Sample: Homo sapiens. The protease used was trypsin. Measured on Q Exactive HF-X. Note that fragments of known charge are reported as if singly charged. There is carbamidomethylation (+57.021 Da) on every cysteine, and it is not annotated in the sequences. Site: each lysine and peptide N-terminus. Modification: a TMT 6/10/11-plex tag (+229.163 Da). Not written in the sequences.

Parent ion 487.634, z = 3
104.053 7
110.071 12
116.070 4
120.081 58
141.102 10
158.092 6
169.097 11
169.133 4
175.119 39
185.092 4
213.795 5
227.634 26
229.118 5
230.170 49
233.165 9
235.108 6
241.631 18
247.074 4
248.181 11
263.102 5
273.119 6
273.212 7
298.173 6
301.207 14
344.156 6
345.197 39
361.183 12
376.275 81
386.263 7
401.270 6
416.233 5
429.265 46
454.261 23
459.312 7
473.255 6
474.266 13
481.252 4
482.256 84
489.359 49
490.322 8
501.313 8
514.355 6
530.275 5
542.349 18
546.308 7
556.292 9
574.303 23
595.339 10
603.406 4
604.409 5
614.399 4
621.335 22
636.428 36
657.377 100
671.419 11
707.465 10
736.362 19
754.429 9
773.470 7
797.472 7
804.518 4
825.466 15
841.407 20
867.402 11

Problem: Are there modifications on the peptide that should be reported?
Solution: No, nothing to report.

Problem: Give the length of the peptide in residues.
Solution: Number of residues: 9.

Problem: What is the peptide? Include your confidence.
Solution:
1. AQLDPAFIK, probability 99%

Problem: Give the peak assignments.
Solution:
mz,ion
657.377,b4
376.275,y1
120.081,imm(F)
489.359,y2
230.170,tag ion
429.265,b2
636.428,y3
542.349,b3
825.466,b6
301.207,b1
169.097,internal PA
707.465,y4
141.102,internal PA-CO
754.429,b5
797.472,a6
273.212,a1
401.270,a2
514.355,a3
229.118,internal LD
804.518,y5

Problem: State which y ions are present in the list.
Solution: y1, y2, y3, y4 and y5.

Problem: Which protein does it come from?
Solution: 3-mercaptopyruvate sulfurtransferase (MPST, P25325), residues 156 to 164.